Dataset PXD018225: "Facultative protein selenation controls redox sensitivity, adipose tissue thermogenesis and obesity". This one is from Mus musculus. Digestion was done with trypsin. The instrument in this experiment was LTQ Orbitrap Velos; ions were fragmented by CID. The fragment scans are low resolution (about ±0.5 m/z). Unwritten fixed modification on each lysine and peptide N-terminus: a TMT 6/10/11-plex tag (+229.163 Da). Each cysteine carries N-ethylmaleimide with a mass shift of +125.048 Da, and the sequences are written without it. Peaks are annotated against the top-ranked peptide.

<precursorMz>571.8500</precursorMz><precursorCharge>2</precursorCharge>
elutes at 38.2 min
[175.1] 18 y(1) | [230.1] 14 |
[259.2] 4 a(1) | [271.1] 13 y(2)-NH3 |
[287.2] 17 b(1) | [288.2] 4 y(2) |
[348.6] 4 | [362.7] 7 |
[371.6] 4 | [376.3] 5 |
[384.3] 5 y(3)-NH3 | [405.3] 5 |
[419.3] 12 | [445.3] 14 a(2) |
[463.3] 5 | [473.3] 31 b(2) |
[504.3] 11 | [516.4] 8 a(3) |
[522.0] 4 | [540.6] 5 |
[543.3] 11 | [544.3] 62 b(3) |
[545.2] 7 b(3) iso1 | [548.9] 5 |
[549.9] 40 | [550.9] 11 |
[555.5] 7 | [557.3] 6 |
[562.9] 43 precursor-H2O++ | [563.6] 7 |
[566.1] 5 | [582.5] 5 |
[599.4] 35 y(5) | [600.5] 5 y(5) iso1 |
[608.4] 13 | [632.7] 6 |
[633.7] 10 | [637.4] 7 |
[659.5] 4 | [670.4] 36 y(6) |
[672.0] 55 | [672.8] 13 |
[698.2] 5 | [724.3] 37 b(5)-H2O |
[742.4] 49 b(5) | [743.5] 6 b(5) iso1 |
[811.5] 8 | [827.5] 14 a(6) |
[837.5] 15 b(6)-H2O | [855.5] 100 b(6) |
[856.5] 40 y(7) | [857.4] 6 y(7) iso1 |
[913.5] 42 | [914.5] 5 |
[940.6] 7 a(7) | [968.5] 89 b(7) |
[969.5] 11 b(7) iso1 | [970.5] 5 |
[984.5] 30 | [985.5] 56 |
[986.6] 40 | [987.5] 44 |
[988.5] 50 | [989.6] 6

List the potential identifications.
GWAPTILR, 99%

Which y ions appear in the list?
y1, y2, y5, y6 and y7.

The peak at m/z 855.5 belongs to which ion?
The peak at m/z 855.5 is assigned to b(6), which represents the first 6 residues (GWAPTI), charge 1+.

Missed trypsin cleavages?
There are none.

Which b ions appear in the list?
b1, b2, b3, b5, b6 and b7.